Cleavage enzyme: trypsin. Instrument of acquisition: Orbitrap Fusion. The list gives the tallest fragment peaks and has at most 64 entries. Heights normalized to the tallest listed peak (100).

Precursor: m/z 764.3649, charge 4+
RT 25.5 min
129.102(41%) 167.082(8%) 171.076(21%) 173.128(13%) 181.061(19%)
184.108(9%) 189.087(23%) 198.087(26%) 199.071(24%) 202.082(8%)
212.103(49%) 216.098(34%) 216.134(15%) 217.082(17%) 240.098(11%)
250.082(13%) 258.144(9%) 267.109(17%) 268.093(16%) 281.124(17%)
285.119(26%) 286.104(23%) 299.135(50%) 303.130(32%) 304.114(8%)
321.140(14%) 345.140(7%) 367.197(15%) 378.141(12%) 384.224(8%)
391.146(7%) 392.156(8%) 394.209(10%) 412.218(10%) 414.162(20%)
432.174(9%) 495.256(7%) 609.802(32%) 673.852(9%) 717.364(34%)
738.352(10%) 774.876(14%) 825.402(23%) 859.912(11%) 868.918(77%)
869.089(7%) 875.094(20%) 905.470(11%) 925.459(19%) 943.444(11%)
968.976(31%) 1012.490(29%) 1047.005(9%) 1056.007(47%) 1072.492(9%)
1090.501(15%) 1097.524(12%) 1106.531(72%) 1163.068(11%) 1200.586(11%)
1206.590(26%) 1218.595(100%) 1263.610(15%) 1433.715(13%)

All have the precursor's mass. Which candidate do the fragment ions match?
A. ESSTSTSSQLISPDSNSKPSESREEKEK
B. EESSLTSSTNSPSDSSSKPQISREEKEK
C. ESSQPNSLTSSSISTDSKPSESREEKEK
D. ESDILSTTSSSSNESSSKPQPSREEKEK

Option: C; peptide: ESSQPNSLTSSSISTDSKPSESREEKEK. The number of matched b and y ions is 8 for A, 1 for B, 21 for C and 2 for D.

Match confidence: 99%
What each peak is: 1218.595 = y10, 868.918 = y15^2, 1106.531 = y20^2, 299.135 = internal PNS, 212.103 = internal PN, 1056.007 = y19^2, 129.102 = y1-H2O, 717.364 = y12^2, 216.098 = internal SQ, 609.802 = y10^2, 303.130 = internal SSQ, 968.976 = y17^2, 1012.490 = y18^2, 285.119 = internal SSQ-H2O, 1206.590 = y22^2, 198.087 = internal SQ-H2O, 199.071 = b2-H2O, 825.402 = y14^2, 189.087 = a2, 286.104 = b3-H2O, 414.162 = b4-H2O, 875.094 = y24^3, 925.459 = y16^2, 217.082 = b2, 281.124 = internal PNS-H2O, 216.134 = internal SK, 1263.610 = y23^2, 774.876 = y13^2, 1433.715 = y12, 1097.524 = y20-H2O^2, 859.912 = y15-H2O^2, 1200.586 = y10-H2O, 905.470 = y7, 1163.068 = y21^2, 412.218 = internal PNSL, 432.174 = b4, 673.852 = y11^2, 1047.005 = y19-H2O^2, 184.108 = internal PN-CO, 258.144 = y2-H2O, 304.114 = b3, 202.082 = internal NS, 391.146 = internal STDS